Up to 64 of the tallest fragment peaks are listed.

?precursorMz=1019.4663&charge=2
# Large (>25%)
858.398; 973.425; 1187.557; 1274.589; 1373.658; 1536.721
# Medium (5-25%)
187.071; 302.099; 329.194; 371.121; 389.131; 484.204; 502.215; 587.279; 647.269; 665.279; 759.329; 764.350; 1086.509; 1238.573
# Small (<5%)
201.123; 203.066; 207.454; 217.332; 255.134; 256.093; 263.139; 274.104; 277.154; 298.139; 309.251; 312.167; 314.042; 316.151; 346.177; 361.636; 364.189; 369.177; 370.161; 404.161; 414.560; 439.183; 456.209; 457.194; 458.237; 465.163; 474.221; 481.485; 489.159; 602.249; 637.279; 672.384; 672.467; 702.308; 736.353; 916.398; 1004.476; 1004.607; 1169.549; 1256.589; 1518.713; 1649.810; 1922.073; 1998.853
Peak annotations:
b2	187.07
internal SL	201.12
internal DS	203.07
internal YV	263.14
a3	274.10
internal LY	277.15
internal DSL-H2O	298.14
b3	302.10
y3-NH3	312.17
internal DSL	316.15
y3	329.19
internal SLY-H2O	346.18
internal SLY	364.19
b4-H2O	371.12
b4	389.13
y4	458.24
a5	474.22
b5-H2O	484.20
b5	502.22
y5	587.28
b6-H2O	647.27
b6	665.28
y6	702.31
a7	736.35
y7	759.33
b7	764.35
y8	858.40
y9	973.43
y10	1086.51
y11-H2O	1169.55
y11	1187.56
y12-H2O	1256.59
y12	1274.59
y13	1373.66
y14-H2O	1518.71
y14	1536.72
y15	1649.81
Match: DADSLYVSTIDVGDEEGPR (99%)
Molecular formula: C85H132N22O36
Precursor error: +0.3 ppm
Neutral mass: 2036.918 Da
Peptide ends: one end was not made by the enzyme

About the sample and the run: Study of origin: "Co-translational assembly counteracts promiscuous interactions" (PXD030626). The sample was obtained from Saccharomyces cerevisiae. The sample: material: affinity pull-down eluate. Protease used: trypsin. Acquisition instrument: Orbitrap Fusion Lumos. The software merged each recognised isotope cluster into one peak at charge 1.